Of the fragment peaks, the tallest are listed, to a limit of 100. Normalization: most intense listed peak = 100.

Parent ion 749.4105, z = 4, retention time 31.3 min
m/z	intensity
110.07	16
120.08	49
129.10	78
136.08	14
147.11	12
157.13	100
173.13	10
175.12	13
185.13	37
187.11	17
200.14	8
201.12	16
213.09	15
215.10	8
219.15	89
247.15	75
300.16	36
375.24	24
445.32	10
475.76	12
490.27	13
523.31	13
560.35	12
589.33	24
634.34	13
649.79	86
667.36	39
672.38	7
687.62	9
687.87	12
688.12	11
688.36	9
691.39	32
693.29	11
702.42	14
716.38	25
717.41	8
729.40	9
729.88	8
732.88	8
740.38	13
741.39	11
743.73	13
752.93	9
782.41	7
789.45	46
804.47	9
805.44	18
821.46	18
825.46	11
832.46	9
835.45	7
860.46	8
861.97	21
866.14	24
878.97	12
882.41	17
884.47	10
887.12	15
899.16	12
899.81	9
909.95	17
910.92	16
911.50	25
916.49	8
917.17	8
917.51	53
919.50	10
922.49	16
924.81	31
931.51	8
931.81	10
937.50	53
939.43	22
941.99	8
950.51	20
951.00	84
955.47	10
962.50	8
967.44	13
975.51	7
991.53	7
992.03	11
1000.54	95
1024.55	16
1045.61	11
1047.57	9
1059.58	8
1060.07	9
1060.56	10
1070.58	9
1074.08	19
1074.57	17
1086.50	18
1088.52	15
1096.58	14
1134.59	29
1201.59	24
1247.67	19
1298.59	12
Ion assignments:
120.08  imm. F
129.10  y1-H2O
147.11  y1
157.13  a2
185.13  b2
300.16  b3
375.24  internal KFV
445.32  y4
560.35  y5
691.39  y6
804.47  y7
832.46  y22^3
861.97  y15^2
866.14  y23^3
899.16  y24^3
922.49  b17-NH3^2
937.50  y25^3
1047.57  y9
1134.59  y10
1247.67  y11
Peptide candidates:
1) ALDVTSNTLKDNTKFVISENIMDVAKK - low
2) ALDVTSNTLKDNTKFVISENLMDVAKK - low
Leucine and isoleucine cannot be told apart here.

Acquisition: The study covers Nitratidesulfovibrio vulgaris str. Hildenborough and Methanococcus maripaludis S2. Conditions of this sample: material: whole cells; medium: CCMA medium, anaerobic, 37 °C; time: stationary phase. Protein digestion was performed with trypsin. MS/MS on Orbitrap Exploris 480, fragmentation by HCD.